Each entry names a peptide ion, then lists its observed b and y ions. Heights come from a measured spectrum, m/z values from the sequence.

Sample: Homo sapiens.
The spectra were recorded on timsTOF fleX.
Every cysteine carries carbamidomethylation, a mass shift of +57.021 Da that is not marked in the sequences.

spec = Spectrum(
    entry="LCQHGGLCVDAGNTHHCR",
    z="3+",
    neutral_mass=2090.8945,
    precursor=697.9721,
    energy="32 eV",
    masses=[335.150, 412.683, 472.209, 539.240, 583.760, 609.267, 653.282, 710.315, 766.366, 777.338, 810.854, 824.358, 881.380, 909.897, 926.397, 1067.444, 1140.492],
    heights=[379, 564, 1000, 637, 436, 436, 379, 839, 185, 774, 807, 693, 250, 613, 492, 234, 218],
    annotation=["y2", "y6²⁺", "y3", "b4", "y10²⁺", "y4", "b6", "y5", "b7", "y14²⁺", "b15²⁺", "y6", "y7", "y16²⁺", "b8", "y9", "b10"]
)

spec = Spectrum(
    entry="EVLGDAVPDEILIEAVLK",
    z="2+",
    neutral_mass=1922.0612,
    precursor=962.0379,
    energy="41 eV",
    masses=[430.302, 559.345, 585.288, 672.429, 684.356, 785.513, 898.597, 1239.719],
    heights=[560, 1000, 980, 730, 690, 700, 110, 720],
    annotation=["y4", "y5", "b6", "y6", "b7", "y7", "y8", "y11"]
)

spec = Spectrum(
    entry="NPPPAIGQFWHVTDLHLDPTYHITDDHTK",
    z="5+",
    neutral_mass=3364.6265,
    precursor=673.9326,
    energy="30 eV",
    masses=[309.156, 385.219, 500.246, 565.267, 590.330, 615.273, 647.351, 664.318, 716.321, 721.831, 775.410, 778.373, 780.883, 829.405, 903.444, 905.955, 922.478, 966.464, 1011.482],
    heights=[296, 388, 151, 1000, 49, 267, 296, 485, 277, 340, 359, 359, 456, 379, 330, 432, 607, 286, 447],
    annotation=["b3", "y3", "y4", "y9²⁺", "b6", "y5", "b7", "y11²⁺", "y6", "y12²⁺", "b8", "y13²⁺", "b14²⁺", "y7", "y15²⁺", "b16²⁺", "b9", "y8", "y17²⁺"]
)